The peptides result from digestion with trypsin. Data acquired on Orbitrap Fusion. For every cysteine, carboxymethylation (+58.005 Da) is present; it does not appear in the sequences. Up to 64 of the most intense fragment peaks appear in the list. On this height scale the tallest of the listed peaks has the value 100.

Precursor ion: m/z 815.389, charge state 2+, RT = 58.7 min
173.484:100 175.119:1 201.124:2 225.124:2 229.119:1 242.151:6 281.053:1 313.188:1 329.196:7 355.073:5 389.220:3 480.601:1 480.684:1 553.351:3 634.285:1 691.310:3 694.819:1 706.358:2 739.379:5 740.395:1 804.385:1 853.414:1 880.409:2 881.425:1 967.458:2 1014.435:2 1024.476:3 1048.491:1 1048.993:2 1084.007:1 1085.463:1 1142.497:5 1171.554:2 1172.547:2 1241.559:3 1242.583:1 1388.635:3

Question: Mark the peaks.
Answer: y1 +R = 175.119 | y3 +PG = 329.196 | y7 = 739.379 | y8 +N = 853.414 | y9 +C = 1014.435 | y10 +A = 1085.463 | y11 +G = 1142.497 | y12 +V = 1241.559 | y13 +F = 1388.635 | y13++ = 694.819 | b2 +IQ = 242.151 | b3 +F = 389.220 | b2-NH3 = 225.124

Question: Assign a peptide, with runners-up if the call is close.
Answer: {"IQFVGACNPPTDPGR": "99%"}

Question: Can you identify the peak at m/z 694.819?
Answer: The peak at m/z 694.819 belongs to y13++, i.e. the last 13 residues (FVGACNPPTDPGR), charge 2+.